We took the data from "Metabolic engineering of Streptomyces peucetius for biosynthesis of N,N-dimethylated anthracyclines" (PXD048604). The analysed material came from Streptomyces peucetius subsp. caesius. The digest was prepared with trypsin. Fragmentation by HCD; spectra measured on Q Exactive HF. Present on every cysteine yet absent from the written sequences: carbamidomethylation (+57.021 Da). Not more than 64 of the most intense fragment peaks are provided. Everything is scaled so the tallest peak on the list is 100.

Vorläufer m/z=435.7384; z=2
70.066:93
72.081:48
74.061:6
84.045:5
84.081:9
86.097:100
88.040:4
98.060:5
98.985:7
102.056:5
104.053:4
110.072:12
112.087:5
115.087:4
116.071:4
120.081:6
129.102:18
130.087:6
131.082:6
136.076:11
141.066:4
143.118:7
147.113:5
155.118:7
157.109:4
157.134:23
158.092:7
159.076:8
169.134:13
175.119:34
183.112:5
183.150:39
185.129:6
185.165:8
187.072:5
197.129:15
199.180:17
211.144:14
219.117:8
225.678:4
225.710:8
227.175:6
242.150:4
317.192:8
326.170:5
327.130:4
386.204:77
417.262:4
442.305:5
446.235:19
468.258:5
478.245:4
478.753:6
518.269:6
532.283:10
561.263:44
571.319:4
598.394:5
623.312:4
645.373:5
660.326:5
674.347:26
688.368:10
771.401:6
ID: VPLDEAAR (confidence 0.99)
Mods: none
Theoretical neutral mass: 869.4607 Da
Explained intensity: 66%
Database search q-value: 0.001
Stretches of unproven order: none
Peak annotations: 70.066 (imm(P)); 72.081 (imm(V)); 84.045 (imm(E-H2O)); 86.097 (imm(L/I)); 88.040 (imm(D)); 102.056 (imm(E)); 112.087 (imm(R-NH3)); 157.109 (y1-H2O); 158.092 (y1-NH3); 169.134 (a2); 175.119 (y1); 183.150 (int PL-CO); 197.129 (b2); 211.144 (int PL); 317.192 (y3); 326.170 (int PLD); 386.204 (y7 2+); 446.235 (y4); 561.263 (y5); 674.347 (y6); 771.401 (y7)